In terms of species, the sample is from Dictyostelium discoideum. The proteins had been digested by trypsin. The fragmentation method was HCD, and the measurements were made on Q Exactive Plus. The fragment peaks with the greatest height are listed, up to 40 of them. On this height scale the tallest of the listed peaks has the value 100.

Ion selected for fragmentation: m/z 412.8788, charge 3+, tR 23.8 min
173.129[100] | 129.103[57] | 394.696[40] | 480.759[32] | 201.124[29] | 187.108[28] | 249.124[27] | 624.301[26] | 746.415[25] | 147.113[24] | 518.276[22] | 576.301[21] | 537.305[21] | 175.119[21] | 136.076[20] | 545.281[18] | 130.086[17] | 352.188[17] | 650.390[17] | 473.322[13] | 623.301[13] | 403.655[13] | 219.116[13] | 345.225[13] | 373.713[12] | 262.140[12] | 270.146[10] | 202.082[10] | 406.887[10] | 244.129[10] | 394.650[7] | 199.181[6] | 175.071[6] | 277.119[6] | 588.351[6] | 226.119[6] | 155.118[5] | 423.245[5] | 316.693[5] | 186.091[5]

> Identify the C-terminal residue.
Arginine, symbol R.

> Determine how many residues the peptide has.
11 residues.

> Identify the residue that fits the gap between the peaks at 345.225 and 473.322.
The gap amounts to 128.097; the matching residue is lysine (K) at residue mass 128.095.

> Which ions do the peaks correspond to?
y1	175.119
y3	345.225
y4	473.322
y5	588.351
y7	746.415
y7(2+)	373.713
y8(2+)	423.245
y9(2+)	480.759
y10(2+)	545.281
b2	277.119
a2	249.124

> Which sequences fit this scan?
FEDVSADKLGR 99%

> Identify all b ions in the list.
b2.

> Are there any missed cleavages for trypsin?
1, C-terminal to K8.

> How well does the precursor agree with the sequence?
The calculated m/z comes out at 412.8788, for an error of 0.0 ppm.